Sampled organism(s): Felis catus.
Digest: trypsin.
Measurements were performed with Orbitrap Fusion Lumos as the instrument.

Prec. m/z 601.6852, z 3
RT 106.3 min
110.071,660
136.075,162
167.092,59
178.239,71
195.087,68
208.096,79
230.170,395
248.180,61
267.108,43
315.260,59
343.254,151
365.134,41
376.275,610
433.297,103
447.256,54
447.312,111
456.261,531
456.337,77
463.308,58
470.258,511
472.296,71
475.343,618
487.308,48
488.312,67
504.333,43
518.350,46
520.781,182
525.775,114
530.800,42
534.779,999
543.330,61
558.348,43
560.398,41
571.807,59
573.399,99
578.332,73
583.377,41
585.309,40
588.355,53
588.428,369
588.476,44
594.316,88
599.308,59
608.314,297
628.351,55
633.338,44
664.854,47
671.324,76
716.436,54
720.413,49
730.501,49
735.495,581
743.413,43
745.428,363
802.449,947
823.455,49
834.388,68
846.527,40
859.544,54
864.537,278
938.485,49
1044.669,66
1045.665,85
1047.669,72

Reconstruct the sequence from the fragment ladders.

The neutral mass is 1802.034 Da for the 3+ precursor at m/z 601.6852.

y ladder (C-terminus first), start = water + proton (19.018):
y1 376.275: +357.257 = K(+229.16)
y2 475.343: +99.068 = V
y3 588.428: +113.085 = L/I
y4 735.495: +147.067 = F
y5 864.537: +129.042 = E
How far from the last y ion to MH+? 938.50 = a gap, left open

b ions read from the N-terminal end; the starting point is a proton (1.007):
b1 343.254: +342.247 = L/I with the terminal +229.16
b2 456.337: +113.083 = L/I
b(n) 745.428: +289.091 = possibly C(+57.02) + E
b(n) 802.449: +57.021 = G

The complement of y 864.537 lies 137.06 from b 802.449: H

The steps fix [+229.1629]-LL(289.091 Da)GHEFLVK[+229.1629], where a mass stands for residues that they leave open. L = Leu or Ile.

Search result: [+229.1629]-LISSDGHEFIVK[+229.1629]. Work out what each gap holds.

The gap of 289.091 is SSD, calculated 289.091.
Its calculated mass is 1802.034 Da, and the precursor gives 1802.034.

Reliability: very high, 99%
Marked peaks: 110.071 [imm. H] | 167.092 [int. GH-CO] | 195.087 [int. GH] | 230.170 [whole tag] | 267.108 [int. HE] | 315.260 [a1] | 343.254 [b1] | 376.275 [y1] | 456.337 [b2] | 470.258 [b7++] | 475.343 [y2] | 525.775 [b8-H2O++] | 534.779 [b8++] | 588.428 [y3] | 599.308 [b9-H2O++] | 608.314 [b9++] | 664.854 [b10++] | 735.495 [y4] | 745.428 [b5] | 802.449 [b6] | 846.527 [y5-H2O] | 864.537 [y5]